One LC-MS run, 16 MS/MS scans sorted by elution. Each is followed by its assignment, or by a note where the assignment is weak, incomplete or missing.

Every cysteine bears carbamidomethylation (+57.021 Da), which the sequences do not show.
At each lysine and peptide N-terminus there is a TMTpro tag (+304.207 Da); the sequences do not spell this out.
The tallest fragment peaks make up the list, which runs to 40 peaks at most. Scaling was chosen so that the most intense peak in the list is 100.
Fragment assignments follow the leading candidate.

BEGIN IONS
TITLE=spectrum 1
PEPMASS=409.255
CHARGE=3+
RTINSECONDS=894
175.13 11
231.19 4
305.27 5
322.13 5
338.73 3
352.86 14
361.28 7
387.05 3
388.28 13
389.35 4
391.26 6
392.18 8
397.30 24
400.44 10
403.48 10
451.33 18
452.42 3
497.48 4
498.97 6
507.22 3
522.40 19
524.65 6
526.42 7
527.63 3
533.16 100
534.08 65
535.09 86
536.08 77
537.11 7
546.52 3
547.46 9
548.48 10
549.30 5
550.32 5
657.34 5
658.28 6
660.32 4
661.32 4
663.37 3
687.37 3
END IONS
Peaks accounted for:
175.13,y1
451.33,y3
522.40,y4
392.18,b1
548.48,b2
352.86,b3++
388.28,b4++
526.42,b6++
403.48,p-H2O+++
452.42,y3 M+1
549.30,b2 M+1
Sequences that fit:
* SRRAYIR - tentative

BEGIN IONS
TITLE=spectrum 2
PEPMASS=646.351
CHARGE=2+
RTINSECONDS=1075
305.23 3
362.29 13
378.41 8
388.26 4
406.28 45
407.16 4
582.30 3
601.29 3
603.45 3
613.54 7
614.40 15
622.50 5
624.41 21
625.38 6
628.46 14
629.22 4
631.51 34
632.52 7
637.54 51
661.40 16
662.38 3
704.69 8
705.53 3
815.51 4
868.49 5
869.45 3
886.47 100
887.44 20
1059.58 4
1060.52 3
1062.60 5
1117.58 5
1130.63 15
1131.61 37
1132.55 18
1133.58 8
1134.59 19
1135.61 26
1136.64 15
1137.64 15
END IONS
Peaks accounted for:
661.40,y7
886.47,y9
631.51,b3
815.51,b5
1117.58,b9
388.26,y4-H2O
613.54,b3-H2O
614.40,b3-NH3
378.41,a1
603.45,a3
406.28,y4 or b1
637.54,p-H2O++
632.52,b3 M+1
662.38,y7 M+1
887.44,y9 M+1
Sequences that fit:
* TPQPSASGSR - leaning

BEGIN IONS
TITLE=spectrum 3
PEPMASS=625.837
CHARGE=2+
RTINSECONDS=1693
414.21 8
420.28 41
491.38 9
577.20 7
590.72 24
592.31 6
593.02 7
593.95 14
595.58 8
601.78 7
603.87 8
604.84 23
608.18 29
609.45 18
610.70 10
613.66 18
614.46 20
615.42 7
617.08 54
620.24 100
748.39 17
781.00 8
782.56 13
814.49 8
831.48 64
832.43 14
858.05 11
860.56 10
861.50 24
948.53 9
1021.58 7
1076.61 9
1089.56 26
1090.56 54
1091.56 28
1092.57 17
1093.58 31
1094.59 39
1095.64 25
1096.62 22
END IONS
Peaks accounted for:
831.48,y7
420.28,b1
491.38,b2
620.24,b3
748.39,b4
861.50,b5
948.53,b6
1076.61,b7
592.31,a3
617.08,p-H2O++
832.43,y7 M+1
Sequences that fit:
* DAEQLSQR - fairly confident

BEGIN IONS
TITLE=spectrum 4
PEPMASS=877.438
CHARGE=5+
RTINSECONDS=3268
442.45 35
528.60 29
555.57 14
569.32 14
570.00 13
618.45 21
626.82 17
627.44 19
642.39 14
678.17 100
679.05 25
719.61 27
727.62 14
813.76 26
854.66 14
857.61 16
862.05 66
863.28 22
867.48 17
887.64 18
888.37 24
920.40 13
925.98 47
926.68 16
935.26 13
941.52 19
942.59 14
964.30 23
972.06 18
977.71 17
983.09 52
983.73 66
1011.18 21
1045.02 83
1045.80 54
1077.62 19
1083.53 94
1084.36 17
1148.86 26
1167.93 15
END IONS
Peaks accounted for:
528.60,y4++
678.17,y7++
727.62,y8++
813.76,y10++
935.26,y13++
887.64,y21+++
925.98,y22+++
983.09,y24+++
642.39,b3
941.52,b6
569.32,b8++
626.82,b9++
719.61,b11++
920.40,b25+++
977.71,b27+++
867.48,b5-NH3
442.45,b1 or y2++
1045.02,b18-H2O++ or y26+++
942.59,b6 M+1
Sequences that fit:
* HAEQNGPVDGQGDNPGTQAAEHGADTAVPSDGDKK - fairly confident

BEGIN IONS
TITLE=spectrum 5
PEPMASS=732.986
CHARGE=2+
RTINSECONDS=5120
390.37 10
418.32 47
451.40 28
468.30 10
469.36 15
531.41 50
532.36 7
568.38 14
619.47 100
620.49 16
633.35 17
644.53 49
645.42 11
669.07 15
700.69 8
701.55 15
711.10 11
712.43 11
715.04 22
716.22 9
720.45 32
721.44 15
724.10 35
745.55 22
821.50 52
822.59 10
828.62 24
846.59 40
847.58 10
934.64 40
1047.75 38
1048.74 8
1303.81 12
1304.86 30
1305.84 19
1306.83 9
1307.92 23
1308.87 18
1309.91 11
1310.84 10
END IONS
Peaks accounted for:
451.40,y1
619.47,y3
720.45,y4
821.50,y5
934.64,y6
1047.75,y7
418.32,b1
531.41,b2
644.53,b3
745.55,b4
846.59,b5
828.62,b5-H2O
390.37,a1
724.10,p-H2O++
532.36,b2 M+1
620.49,y3 M+1
645.42,b3 M+1
721.44,y4 M+1
822.59,y5 M+1
847.58,b5 M+1
1048.74,y7 M+1
Sequences that fit:
* LLLTTPAK - fairly confident

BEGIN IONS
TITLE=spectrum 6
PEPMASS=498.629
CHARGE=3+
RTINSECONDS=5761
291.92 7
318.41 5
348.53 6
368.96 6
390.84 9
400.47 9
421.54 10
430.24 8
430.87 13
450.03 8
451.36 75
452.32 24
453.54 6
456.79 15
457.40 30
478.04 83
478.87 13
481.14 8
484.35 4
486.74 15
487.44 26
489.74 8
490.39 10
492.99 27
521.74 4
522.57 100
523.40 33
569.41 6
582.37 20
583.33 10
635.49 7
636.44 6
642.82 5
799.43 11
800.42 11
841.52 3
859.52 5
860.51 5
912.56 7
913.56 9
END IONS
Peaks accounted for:
451.36,y1
582.37,y2
291.92,y2++
348.53,y3++
430.24,y4++
799.43,b4
400.47,b4++
912.56,b5
456.79,b5++
522.57,b6++
841.52,y4-NH3
492.99,p-H2O+++
452.32,y1 M+1
583.33,y2 M+1
Sequences that fit:
* ISMYLMK - leaning

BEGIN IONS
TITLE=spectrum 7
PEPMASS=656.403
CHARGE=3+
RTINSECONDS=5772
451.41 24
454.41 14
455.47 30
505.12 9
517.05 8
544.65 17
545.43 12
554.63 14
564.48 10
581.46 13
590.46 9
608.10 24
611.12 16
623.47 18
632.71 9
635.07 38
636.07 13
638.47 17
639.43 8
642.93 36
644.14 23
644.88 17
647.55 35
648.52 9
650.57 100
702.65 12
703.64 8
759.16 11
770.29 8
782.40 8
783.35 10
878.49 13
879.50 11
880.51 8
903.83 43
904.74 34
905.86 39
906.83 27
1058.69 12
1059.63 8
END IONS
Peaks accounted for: no ion series assigned
Sequences that fit: no peptide assigned

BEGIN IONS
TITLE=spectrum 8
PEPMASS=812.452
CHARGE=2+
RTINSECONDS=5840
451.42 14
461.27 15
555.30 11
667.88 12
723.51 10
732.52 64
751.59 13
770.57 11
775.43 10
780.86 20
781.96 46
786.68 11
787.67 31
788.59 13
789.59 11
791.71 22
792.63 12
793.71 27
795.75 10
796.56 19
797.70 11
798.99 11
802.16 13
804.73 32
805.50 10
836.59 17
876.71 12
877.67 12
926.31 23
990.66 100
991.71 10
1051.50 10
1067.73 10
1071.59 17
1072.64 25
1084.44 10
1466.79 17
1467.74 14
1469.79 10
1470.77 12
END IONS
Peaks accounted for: no ion series assigned
Sequences that fit: no confident match

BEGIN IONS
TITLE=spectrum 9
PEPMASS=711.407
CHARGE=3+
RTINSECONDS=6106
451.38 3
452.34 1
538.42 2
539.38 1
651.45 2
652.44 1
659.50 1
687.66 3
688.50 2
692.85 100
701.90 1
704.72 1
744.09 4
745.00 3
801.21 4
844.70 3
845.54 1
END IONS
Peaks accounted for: no ion series assigned
Sequences that fit: unidentified

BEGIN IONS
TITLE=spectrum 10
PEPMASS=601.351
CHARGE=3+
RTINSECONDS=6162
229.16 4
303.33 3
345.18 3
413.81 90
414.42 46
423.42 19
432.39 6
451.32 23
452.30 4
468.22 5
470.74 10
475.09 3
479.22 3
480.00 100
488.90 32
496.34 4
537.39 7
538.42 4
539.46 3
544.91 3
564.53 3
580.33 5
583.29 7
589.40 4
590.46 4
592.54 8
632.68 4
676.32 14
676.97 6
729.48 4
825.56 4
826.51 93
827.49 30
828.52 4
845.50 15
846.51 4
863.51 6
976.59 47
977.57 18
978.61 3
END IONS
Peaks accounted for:
451.32,y1
729.48,y3
826.51,y4
413.81,y4++
470.74,y5++
479.22,b2
863.51,b6
432.39,b6++
976.59,b7
488.90,b7++
537.39,b8++
676.32,b10++
580.33,y2-H2O
845.50,b6-H2O
423.42,b6-H2O++
480.00,b7-H2O++
452.30,y1 M+1
827.49,y4 M+1
846.51,b6-H2O M+1
977.57,b7 M+1
Sequences that fit:
* SSPLSSLPMFK - fairly confident

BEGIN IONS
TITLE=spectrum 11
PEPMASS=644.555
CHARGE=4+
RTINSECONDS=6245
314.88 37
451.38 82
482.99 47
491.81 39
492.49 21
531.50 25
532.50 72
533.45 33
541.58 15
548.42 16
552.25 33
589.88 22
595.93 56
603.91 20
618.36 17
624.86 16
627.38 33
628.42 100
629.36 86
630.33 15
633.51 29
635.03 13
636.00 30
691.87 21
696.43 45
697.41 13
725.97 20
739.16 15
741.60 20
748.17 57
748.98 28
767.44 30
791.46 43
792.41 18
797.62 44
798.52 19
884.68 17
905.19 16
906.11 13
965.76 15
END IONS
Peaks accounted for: no ion series assigned
Sequences that fit: no confident match

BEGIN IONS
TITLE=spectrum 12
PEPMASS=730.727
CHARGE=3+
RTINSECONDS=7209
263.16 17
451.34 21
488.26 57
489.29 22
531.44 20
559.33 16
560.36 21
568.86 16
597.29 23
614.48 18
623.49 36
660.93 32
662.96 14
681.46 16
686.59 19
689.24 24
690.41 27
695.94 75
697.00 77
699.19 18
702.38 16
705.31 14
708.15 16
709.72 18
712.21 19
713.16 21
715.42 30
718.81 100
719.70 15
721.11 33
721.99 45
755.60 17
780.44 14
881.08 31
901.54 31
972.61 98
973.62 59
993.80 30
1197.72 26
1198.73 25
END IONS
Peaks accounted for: no ion series assigned
Sequences that fit: none found

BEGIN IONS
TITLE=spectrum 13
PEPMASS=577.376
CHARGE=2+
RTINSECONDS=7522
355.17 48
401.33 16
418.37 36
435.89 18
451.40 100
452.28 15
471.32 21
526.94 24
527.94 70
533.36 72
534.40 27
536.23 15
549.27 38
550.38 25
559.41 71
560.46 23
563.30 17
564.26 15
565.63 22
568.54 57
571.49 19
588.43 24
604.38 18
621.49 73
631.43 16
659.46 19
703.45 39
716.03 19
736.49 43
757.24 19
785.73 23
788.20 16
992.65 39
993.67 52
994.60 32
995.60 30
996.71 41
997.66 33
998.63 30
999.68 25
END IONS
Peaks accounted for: no ion series assigned
Sequences that fit: not identified

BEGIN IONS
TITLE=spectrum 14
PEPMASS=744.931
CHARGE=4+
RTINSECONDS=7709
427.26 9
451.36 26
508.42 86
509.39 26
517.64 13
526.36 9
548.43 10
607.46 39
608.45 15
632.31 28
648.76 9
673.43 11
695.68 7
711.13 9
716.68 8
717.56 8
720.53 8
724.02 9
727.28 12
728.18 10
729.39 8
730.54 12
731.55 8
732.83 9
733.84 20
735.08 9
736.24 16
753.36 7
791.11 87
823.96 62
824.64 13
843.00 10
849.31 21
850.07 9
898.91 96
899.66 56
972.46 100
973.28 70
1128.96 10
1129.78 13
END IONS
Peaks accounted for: no ion series assigned
Sequences that fit: no reliable match

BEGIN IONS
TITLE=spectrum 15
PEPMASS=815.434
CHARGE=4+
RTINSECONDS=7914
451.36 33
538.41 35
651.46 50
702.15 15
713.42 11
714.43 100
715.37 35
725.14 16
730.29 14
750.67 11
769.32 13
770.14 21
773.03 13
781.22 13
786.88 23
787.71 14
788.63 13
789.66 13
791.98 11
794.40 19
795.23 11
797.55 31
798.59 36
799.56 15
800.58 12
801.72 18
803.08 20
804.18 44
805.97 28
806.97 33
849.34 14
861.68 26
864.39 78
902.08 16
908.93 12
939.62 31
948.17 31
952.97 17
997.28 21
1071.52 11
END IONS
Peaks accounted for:
451.36,y1
538.41,y2
651.46,y3
864.39,y5
804.18,y12++
861.68,y13++
939.62,y15++
997.28,y16++
714.43,b3
715.37,b3 M+1
Sequences that fit:
* FYVPPTQEDGVDPVEAFAQNVLSK - fairly confident

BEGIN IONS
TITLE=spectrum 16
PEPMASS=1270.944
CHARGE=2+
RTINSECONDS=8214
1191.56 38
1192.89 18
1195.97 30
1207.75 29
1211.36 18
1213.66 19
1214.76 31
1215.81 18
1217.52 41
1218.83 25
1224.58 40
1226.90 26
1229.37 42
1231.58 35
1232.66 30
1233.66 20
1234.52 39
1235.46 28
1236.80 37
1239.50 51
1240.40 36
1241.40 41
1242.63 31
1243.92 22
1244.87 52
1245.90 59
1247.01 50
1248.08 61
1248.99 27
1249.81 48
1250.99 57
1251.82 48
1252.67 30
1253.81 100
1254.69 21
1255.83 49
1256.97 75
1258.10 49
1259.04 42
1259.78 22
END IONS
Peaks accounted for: no ion series assigned
Sequences that fit: no confident match

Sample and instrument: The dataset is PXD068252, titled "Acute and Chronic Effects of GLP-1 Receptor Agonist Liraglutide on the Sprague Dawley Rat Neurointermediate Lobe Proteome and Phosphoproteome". Origin (species): Rattus norvegicus. Sample details: material: neurointermediate lobe of pituitary; strain: Sprague Dawley; fraction: 10. Digestion: trypsin. Measured on Orbitrap Fusion Lumos (CID). The fragment scans are low resolution (about ±0.5 m/z).